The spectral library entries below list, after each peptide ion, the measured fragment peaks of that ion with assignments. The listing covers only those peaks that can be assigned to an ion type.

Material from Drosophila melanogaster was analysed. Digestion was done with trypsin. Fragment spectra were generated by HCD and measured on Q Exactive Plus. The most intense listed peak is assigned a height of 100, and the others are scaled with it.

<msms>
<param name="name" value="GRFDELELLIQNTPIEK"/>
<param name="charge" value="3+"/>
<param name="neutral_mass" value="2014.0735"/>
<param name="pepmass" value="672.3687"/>
<peaks>
  <pt mz="147.1119" intensity="13" label="y1+"/>
  <pt mz="183.1493" intensity="11" label="int(PI-CO)"/>
  <pt mz="199.1806" intensity="15" label="int(LL-CO)"/>
  <pt mz="211.1442" intensity="8" label="int(PI)"/>
  <pt mz="215.1393" intensity="8" label="int(EL-CO)"/>
  <pt mz="216.0977" intensity="5" label="int(NT)"/>
  <pt mz="227.1755" intensity="10" label="int(LL)"/>
  <pt mz="242.1501" intensity="10" label="int(IQ)"/>
  <pt mz="243.1089" intensity="4" label="int(QN)"/>
  <pt mz="243.1343" intensity="7" label="int(EL)"/>
  <pt mz="258.1448" intensity="12" label="y2-H2O+"/>
  <pt mz="276.1555" intensity="14" label="y2+"/>
  <pt mz="340.1866" intensity="11" label="int(PIE)"/>
  <pt mz="406.2198" intensity="8" label="y7-H2O++"/>
  <pt mz="424.2023" intensity="11" label="b7++"/>
  <pt mz="471.7660" intensity="5" label="y8++"/>
  <pt mz="476.2271" intensity="6" label="b4+"/>
  <pt mz="480.7432" intensity="23" label="b8++"/>
  <pt mz="486.2926" intensity="60" label="y4+"/>
  <pt mz="537.2823" intensity="7" label="b9++"/>
  <pt mz="587.3402" intensity="18" label="y5+"/>
  <pt mz="605.2679" intensity="12" label="b5+"/>
  <pt mz="684.3575" intensity="7" label="y6-NH3+"/>
  <pt mz="701.3837" intensity="45" label="y6+"/>
  <pt mz="718.3521" intensity="20" label="b6+"/>
  <pt mz="811.4294" intensity="13" label="y7-H2O+"/>
  <pt mz="812.4153" intensity="34" label="y7-NH3+"/>
  <pt mz="819.3984" intensity="5" label="a7+"/>
  <pt mz="829.4427" intensity="52" label="y7+"/>
  <pt mz="847.3945" intensity="95" label="b7+"/>
  <pt mz="925.5068" intensity="6" label="y8-NH3+"/>
  <pt mz="932.4789" intensity="9" label="a8+"/>
  <pt mz="942.5263" intensity="53" label="y8+"/>
  <pt mz="960.4790" intensity="100" label="b8+"/>
  <pt mz="1045.5675" intensity="12" label="a9+"/>
  <pt mz="1055.6143" intensity="13" label="y9+"/>
  <pt mz="1073.5630" intensity="76" label="b9+"/>
  <pt mz="1168.7001" intensity="5" label="y10+"/>
  <pt mz="1186.6477" intensity="16" label="b10+"/>
</peaks>
</msms>
Conf.: 0.90

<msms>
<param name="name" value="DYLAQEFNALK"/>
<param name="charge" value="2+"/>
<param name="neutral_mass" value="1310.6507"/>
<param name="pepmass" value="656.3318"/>
<peaks>
  <pt mz="101.0715" intensity="11" label="imm Q"/>
  <pt mz="102.0555" intensity="5" label="imm E"/>
  <pt mz="120.0811" intensity="32" label="imm F"/>
  <pt mz="129.1025" intensity="24" label="y1-H2O+"/>
  <pt mz="130.0865" intensity="9" label="y1-NH3+"/>
  <pt mz="136.0758" intensity="35" label="imm Y"/>
  <pt mz="147.1130" intensity="21" label="y1+"/>
  <pt mz="157.1339" intensity="13" label="int(LA-CO)"/>
  <pt mz="185.1287" intensity="10" label="int(LA)"/>
  <pt mz="251.1028" intensity="100" label="a2+"/>
  <pt mz="260.1975" intensity="8" label="y2+"/>
  <pt mz="279.0977" intensity="84" label="b2+"/>
  <pt mz="331.2338" intensity="7" label="y3+"/>
  <pt mz="392.1820" intensity="30" label="b3+"/>
  <pt mz="416.2216" intensity="6" label="y7-H2O++"/>
  <pt mz="445.2772" intensity="7" label="y4+"/>
  <pt mz="463.2193" intensity="8" label="b4+"/>
  <pt mz="592.3474" intensity="14" label="y5+"/>
  <pt mz="832.4207" intensity="12" label="y7-NH3+"/>
  <pt mz="849.4462" intensity="34" label="y7+"/>
  <pt mz="920.4843" intensity="67" label="y8+"/>
  <pt mz="1033.5702" intensity="18" label="y9+"/>
</peaks>
</msms>
Conf.: 0.99

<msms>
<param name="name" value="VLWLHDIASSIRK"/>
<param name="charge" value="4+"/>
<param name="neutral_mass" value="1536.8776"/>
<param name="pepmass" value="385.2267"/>
<peaks>
  <pt mz="110.0717" intensity="47" label="imm H"/>
  <pt mz="112.0872" intensity="10" label="imm R-NH3"/>
  <pt mz="159.0918" intensity="48" label="imm W"/>
  <pt mz="185.1650" intensity="97" label="a2+"/>
  <pt mz="213.1600" intensity="16" label="b2+"/>
  <pt mz="251.1505" intensity="31" label="int(LH)"/>
  <pt mz="252.1688" intensity="13" label="y4++"/>
  <pt mz="253.0928" intensity="35" label="int(HD)"/>
  <pt mz="272.1756" intensity="55" label="int(LW-CO)"/>
  <pt mz="295.6846" intensity="23" label="y5++"/>
  <pt mz="300.1701" intensity="31" label="int(LW)"/>
  <pt mz="331.2033" intensity="16" label="y6++"/>
  <pt mz="357.2252" intensity="21" label="int(SIR)"/>
  <pt mz="366.1775" intensity="36" label="int(LHD)"/>
  <pt mz="380.5559" intensity="12" label="y10+++"/>
  <pt mz="399.2356" intensity="27" label="b3+"/>
  <pt mz="416.2978" intensity="13" label="y3+"/>
  <pt mz="442.5825" intensity="14" label="y11+++"/>
  <pt mz="503.3295" intensity="36" label="y4+"/>
  <pt mz="513.7887" intensity="100" label="y9++"/>
  <pt mz="552.2574" intensity="22" label="int(WLHD)"/>
  <pt mz="570.3308" intensity="62" label="y10++"/>
  <pt mz="590.3629" intensity="85" label="y5+"/>
  <pt mz="661.3997" intensity="51" label="y6+"/>
  <pt mz="663.3698" intensity="26" label="y11++"/>
  <pt mz="663.8721" intensity="28" label="y11++ 13C"/>
  <pt mz="774.4851" intensity="19" label="y7+"/>
  <pt mz="889.5097" intensity="42" label="y8+"/>
</peaks>
</msms>
Conf.: 0.99